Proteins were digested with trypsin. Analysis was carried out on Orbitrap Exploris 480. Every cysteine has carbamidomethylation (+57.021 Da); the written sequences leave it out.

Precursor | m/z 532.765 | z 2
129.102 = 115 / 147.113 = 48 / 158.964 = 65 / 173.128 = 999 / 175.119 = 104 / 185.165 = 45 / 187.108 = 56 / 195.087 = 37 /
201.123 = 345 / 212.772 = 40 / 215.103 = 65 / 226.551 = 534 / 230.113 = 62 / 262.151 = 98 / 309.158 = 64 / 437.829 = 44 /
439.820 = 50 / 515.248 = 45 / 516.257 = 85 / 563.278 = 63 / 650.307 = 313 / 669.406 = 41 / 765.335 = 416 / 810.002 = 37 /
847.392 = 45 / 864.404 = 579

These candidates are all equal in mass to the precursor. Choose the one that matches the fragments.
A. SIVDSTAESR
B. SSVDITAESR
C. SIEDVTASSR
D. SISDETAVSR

A
The b and y ions that match come to 7 for A, 3 for B, 4 for C and 4 for D.

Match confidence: near certain
Fragment matches: 173.13 = a2, 864.40 = y8, 765.34 = y7, 201.12 = b2, 650.31 = y6, 175.12 = y1, 262.15 = y2, 215.10 = int VD, 563.28 = y5, 187.11 = int VD-CO